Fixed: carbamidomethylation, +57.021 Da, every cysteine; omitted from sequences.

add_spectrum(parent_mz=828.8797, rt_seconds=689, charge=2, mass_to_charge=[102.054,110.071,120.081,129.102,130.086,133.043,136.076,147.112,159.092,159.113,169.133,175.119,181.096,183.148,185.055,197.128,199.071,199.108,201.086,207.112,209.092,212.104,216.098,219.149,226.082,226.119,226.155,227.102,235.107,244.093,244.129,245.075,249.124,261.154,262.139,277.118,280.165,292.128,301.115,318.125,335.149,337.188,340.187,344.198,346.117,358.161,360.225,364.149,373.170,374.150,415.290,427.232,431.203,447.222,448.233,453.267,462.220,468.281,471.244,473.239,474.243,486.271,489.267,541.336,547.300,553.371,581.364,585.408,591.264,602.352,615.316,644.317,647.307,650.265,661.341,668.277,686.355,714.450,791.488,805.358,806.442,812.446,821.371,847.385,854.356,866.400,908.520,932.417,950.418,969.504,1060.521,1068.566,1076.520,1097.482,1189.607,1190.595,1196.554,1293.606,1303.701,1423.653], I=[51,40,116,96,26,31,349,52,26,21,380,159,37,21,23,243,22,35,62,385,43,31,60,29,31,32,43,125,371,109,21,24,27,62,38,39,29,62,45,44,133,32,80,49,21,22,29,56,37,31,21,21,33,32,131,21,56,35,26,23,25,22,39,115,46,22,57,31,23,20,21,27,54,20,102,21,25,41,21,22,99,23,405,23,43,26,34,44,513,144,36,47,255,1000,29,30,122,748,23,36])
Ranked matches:
* YAEPVFECNVLCR | near certain, 99%
Modified residues: only the fixed ones
Molecular formula: C72H109N19O22S2
Calculated mass: 1655.7436 Da
Precursor mass error: +0.8 ppm
Intensity explained: 68%
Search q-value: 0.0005
Measured neutral mass: 1655.745 Da
Ions assigned: Imm-E at 102.054, Imm-F at 120.081, Imm-C(cam) at 133.043, Imm-Y at 136.076, int. PV-CO at 169.133, y1 at 175.119, int. PV at 197.128, int. EP-CO at 199.108, int. AE at 201.086, a2 at 207.112, int. EP-H2O at 209.092, int. EP at 227.102, b2 at 235.107, int. FE-CO at 249.124, int. FE at 277.118, y2-NH3 at 318.125, y2 at 335.149, int. PVF at 344.198, b3 at 364.149, int. CNV at 374.150, y3-NH3 at 431.203, y3 at 448.233, int. EPVF at 473.239, y4 at 547.300, y5-NH3 at 644.317, y10^2 at 647.307, y5 at 661.341, y6 at 821.371, y7 at 950.418, y8 at 1097.482, y9 at 1196.554, y10 at 1293.606

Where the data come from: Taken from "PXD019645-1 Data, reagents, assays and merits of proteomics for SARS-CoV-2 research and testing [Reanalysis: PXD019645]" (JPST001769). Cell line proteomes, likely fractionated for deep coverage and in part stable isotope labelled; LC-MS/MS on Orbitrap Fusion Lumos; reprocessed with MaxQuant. Protease: trypsin. Note that the instrument was Orbitrap Fusion Lumos.